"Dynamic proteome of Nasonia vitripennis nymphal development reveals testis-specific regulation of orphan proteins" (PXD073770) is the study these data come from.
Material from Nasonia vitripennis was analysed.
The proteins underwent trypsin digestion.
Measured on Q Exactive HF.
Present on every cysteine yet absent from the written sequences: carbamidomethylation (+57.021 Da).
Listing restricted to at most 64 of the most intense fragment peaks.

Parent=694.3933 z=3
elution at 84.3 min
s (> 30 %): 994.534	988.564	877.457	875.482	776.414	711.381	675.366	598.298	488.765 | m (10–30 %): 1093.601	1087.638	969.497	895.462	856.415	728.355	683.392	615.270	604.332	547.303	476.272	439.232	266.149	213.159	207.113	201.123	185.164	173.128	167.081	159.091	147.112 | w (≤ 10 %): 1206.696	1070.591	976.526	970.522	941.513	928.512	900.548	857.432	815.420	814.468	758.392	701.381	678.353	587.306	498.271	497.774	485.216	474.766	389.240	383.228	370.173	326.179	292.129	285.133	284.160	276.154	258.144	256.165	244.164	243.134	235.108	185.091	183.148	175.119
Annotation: 147.112 y1 +K | 276.154 y2 +E | 389.240 y3 +I | 476.272 y4 +S | 604.332 y5 +Q | 675.366 y6 +A | 776.414 y7 +T | 875.482 y8 +V | 988.564 y9 +L | 1087.638 y10 +V | 285.133 b2 +HF | 485.216 b4 +AE | 598.298 b5 +L | 711.381 b6 +L | 895.462 b8 +PS | 994.534 b9 +V | 497.774 b9(2+) | 1093.601 b10 +V | 547.303 b10(2+) | 1206.696 b11 +L | 258.144 y2-H2O | 587.306 y5-NH3 | 877.457 b8-H2O | 439.232 b8-H2O(2+) | 976.526 b9-H2O | 488.765 b9-H2O(2+) | 167.081 int(PS-H2O) | 173.128 int(VT-CO) | 185.091 int(PS) | 185.164 int(VL-CO) | 201.123 int(VT) | 213.159 int(VL) | 243.134 int(EL) | 266.149 int(PSV-H2O) | 284.160 int(PSV) | 383.228 int(PSVV)
Potential peptides: {"HFAELLPSVVLVTAQSIEK": 0.99}
Mass error: +0.6 ppm
Share of listed intensity explained: 79%
Bond coverage: 15 of 18
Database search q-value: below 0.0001
Protein match: TOG domain-containing protein (100114314, A0A7M7G908)
Neutral mass: 2080.158 Da